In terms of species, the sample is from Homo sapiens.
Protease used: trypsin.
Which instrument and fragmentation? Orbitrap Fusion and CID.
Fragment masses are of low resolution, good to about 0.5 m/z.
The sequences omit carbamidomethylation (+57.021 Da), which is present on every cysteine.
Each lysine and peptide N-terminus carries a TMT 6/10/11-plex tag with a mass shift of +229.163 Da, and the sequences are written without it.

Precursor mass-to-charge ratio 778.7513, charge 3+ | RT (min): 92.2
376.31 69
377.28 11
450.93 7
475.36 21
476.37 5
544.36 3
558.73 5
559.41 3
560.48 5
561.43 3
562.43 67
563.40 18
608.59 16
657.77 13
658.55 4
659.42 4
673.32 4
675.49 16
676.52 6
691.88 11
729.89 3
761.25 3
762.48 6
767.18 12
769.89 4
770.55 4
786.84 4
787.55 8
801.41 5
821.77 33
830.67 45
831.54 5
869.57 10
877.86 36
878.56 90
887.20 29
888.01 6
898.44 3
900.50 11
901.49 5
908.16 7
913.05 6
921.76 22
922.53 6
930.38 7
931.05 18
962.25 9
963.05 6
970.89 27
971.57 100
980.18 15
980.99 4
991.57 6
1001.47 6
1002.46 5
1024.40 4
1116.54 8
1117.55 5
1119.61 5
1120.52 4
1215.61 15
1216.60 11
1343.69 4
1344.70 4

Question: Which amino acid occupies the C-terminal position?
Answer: K, that is, lysine.

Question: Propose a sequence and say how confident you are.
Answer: PSQMQVTDVQDNSISVK
Match probability: 0.99

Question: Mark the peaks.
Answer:
ion	m/z
y1	376.31
y1 M+1	377.28
y2	475.36
y2 M+1	476.37
y3-H2O	544.36
b8^2+	558.73
y8^2+	560.48
y3	562.43
y3 M+1	563.40
b9^2+	608.59
b4	673.32
y4	675.49
y4 M+1	676.52
b11^2+	729.89
y5	762.48
b12^2+	786.84
b5	801.41
b13^2+	830.67
b14-H2O^2+	877.86
b14^2+	887.20
b6	900.50
b6 M+1	901.49
b15-H2O^2+	921.76
b15^2+	930.38
b16^2+	980.18
y7	991.57
b7	1001.47
b7 M+1	1002.46
b8	1116.54
b8 M+1	1117.55
y8	1119.61
y8 M+1	1120.52
b9	1215.61
b9 M+1	1216.60
b10	1343.69
b10 M+1	1344.70

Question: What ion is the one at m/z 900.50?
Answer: m/z 900.50, ion b6, the first 6 residues (PSQMQV), charge 1+.